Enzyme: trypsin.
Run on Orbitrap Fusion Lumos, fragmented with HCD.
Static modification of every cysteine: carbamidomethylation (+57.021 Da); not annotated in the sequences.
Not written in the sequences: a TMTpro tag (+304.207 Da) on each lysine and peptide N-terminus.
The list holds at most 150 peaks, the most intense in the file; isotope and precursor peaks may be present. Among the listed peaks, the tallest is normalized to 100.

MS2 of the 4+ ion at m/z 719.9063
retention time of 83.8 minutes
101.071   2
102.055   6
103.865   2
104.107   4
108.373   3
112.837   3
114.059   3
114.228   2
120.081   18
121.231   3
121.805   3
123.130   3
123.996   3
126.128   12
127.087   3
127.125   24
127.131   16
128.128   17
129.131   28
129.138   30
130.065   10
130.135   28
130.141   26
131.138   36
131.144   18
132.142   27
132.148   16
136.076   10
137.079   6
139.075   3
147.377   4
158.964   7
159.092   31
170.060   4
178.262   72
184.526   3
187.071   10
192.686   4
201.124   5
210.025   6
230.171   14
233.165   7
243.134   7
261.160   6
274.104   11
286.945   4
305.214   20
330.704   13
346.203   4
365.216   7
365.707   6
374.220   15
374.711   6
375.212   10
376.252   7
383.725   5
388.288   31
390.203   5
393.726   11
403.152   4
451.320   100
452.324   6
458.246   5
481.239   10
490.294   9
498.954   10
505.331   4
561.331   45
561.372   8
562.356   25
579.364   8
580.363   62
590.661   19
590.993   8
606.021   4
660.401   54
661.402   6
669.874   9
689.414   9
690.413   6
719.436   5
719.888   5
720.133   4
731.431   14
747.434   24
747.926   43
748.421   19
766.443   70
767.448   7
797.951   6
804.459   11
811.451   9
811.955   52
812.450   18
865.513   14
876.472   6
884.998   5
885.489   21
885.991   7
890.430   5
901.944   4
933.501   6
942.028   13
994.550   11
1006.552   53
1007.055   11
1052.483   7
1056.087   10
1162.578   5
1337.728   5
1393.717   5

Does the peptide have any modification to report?
No modification to report.

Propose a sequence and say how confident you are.
AGGAVSGEEKQFLEVWEK - near certain

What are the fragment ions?
m/z 101.071: imm. Q
m/z 102.055: imm. E
m/z 120.081: imm. F
m/z 126.128: reporter
m/z 127.125: reporter
m/z 127.131: reporter
m/z 128.128: reporter
m/z 129.131: reporter
m/z 129.138: reporter
m/z 130.135: reporter
m/z 130.141: reporter
m/z 131.138: reporter
m/z 131.144: reporter
m/z 132.142: reporter
m/z 132.148: reporter
m/z 159.092: imm. W
m/z 187.071: GE internal
m/z 233.165: FL-CO internal
m/z 243.134: LE internal
m/z 261.160: FL internal
m/z 274.104: SGE internal
m/z 305.214: whole tag
m/z 375.212: y3-NH3(2+)
m/z 376.252: b1
m/z 383.725: y3(2+)
m/z 390.203: FLE internal
m/z 451.320: y1
m/z 452.324: y1 M+1
m/z 490.294: b3
m/z 561.331: b4
m/z 561.372: KQ internal
m/z 562.356: y2-H2O
m/z 580.363: y2
m/z 660.401: b5
m/z 661.402: b5 M+1
m/z 690.413: EKQ internal
m/z 719.436: a6
m/z 747.434: b6
m/z 747.926: b10(2+)
m/z 748.421: GEEK internal
m/z 766.443: y3
m/z 767.448: y3 M+1
m/z 804.459: b7
m/z 811.955: b11(2+)
m/z 812.450: b11(2+) M+1
m/z 865.513: y4
m/z 885.489: b12(2+)
m/z 885.991: b12(2+) M+1
m/z 933.501: b8
m/z 942.028: b13(2+)
m/z 994.550: y5
m/z 1006.552: b14(2+)
m/z 1007.055: b14(2+) M+1
m/z 1056.087: b15(2+)

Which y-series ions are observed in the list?
y1, y2, y3, y4 and y5.